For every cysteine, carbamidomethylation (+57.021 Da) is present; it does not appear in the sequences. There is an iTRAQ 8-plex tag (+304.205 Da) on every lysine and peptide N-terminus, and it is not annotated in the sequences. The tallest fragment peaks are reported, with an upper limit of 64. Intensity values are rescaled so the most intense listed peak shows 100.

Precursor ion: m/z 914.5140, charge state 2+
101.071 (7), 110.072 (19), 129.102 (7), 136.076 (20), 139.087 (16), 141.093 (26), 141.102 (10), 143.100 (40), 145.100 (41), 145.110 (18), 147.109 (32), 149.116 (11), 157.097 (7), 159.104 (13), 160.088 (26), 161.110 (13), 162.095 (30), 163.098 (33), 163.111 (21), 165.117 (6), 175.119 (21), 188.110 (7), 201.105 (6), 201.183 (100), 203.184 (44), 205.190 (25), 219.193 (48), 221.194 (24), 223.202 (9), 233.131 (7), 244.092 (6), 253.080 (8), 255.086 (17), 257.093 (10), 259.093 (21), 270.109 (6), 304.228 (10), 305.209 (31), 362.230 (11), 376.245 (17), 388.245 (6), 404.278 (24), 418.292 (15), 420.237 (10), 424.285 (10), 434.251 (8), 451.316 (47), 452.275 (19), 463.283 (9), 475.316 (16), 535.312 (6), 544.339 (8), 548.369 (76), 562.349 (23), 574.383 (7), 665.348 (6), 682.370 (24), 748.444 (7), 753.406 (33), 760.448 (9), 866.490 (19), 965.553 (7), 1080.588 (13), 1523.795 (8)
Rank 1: FTEAIVDAEPK, probability 0.99
Molecular formula: C69[13C]14H134N18[15N]2O25
Mass error: -5.7 ppm
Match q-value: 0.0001
Protein match: Target of Nesh-SH3 (ABI3BP, Q7Z7G0)
Residues: 81-91
Order not fixed by the main ion series: T2-E3, A8-E9
Ion assignments: 305.209: tag ion; 424.285: a1+; 451.316: y1+; 452.275: b1+; 535.312: b2-H2O+; 548.369: y2+; 682.370: b3+; 748.444: y4+; 753.406: b4+; 866.490: b5+; 965.553: b6+; 1080.588: b7+

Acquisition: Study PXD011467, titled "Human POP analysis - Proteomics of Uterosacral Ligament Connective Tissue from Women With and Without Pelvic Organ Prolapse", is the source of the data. Biological source: Homo sapiens. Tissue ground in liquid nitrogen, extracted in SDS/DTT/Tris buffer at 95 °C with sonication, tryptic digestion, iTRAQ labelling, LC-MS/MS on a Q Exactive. The sample: material: uterosacral ligament connective tissue. Digestion: trypsin. Spectra were acquired on Q Exactive.